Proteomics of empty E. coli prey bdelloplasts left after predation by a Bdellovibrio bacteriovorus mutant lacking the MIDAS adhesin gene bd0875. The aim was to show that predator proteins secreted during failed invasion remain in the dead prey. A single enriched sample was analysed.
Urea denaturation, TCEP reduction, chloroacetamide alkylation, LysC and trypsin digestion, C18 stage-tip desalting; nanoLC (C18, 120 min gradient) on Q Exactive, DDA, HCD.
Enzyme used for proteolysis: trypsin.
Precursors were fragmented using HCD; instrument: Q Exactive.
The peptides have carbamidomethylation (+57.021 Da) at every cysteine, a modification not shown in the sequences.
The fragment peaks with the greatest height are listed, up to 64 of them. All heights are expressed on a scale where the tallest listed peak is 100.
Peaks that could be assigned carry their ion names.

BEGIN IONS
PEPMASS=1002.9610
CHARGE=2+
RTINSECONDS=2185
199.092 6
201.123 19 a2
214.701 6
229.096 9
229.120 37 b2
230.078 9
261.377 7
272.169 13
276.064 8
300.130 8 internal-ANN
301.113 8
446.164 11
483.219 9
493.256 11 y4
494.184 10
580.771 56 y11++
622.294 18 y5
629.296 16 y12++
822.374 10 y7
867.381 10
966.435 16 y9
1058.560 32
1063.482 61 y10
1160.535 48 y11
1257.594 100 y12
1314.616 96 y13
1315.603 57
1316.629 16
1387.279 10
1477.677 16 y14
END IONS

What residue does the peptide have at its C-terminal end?
Arginine, R.

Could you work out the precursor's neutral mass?
2003.907 Da; that is (m/z − 1.00728) times 2.

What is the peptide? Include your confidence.
DLANNYGPPPGSAEENFGR, 99%

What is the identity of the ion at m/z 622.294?
For m/z 622.294, the assignment is y5: the last 5 residues (ENFGR), charge 1+.